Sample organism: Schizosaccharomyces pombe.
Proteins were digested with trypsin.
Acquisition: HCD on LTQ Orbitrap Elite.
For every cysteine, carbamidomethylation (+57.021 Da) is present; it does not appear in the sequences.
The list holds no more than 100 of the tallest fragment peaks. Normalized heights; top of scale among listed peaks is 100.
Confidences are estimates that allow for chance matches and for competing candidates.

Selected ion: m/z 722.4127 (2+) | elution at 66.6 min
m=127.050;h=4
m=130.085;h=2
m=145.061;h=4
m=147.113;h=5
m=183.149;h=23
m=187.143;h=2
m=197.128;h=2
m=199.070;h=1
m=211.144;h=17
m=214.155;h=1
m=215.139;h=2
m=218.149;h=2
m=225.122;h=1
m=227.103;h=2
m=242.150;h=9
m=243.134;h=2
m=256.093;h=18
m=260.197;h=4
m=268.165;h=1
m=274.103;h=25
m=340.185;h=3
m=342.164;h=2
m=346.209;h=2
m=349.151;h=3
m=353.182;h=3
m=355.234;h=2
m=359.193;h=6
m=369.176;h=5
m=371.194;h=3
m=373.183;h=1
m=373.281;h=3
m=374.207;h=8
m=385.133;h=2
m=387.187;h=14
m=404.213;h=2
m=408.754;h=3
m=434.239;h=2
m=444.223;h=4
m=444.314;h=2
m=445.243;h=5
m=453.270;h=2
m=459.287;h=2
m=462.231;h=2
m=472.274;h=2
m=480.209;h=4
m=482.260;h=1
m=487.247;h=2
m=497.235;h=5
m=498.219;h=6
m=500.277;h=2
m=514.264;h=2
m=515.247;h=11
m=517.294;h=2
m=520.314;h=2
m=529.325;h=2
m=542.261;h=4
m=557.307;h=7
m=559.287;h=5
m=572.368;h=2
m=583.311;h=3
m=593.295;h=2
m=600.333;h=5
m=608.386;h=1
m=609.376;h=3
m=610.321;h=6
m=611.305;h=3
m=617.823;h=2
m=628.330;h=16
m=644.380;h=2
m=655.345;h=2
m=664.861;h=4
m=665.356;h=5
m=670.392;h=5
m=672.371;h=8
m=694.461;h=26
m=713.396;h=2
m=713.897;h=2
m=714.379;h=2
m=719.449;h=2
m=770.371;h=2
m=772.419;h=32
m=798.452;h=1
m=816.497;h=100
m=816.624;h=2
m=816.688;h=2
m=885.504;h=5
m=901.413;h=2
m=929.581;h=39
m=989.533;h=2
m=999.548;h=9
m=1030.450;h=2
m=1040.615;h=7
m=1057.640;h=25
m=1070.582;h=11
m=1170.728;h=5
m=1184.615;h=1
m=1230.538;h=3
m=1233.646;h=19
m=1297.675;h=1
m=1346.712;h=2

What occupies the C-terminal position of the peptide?
Lysine [K].

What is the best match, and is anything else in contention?
GSELQLPFQAIIK, 99%

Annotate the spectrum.
147.113,y1 +K
260.197,y2 +I
373.281,y3 +I
444.314,y4 +A
719.449,y6 +FQ
816.497,y7 +P
408.754,y7++
929.581,y8 +L
1057.640,y9 +Q
529.325,y9++
1170.728,y10 +L
145.061,b2 +GS
274.103,b3 +E
387.187,b4 +L
515.247,b5 +Q
628.330,b6 +L
130.085,y1-NH3
1040.615,y9-NH3
127.050,b2-H2O
256.093,b3-H2O
369.176,b4-H2O
497.235,b5-H2O
498.219,b5-NH3
610.321,b6-H2O
611.305,b6-NH3
359.193,a4
487.247,a5
600.333,a6
713.897,parent-NH3++
183.149,int(LP-CO)
211.144,int(LP)
214.155,int(LQ-CO)
215.139,int(EL-CO)
225.122,int(EL-H2O)
242.150,int(LQ)
243.134,int(EL)
353.182,int(ELQ-H2O)
355.234,int(LQL)
371.194,int(ELQ)
444.223,int(PFQA)
557.307,int(PFQAI)
670.392,int(PFQAII)

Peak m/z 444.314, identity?
Ion y4 is the peak at m/z 444.314: the last 4 residues (AIIK), charge 1+.

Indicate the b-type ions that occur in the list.
b2, b3, b4, b5 and b6.

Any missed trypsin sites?
No missed sites.

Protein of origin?
Pre-mRNA-splicing factor spp42 (spp42, O14187), residues 1910 to 1922.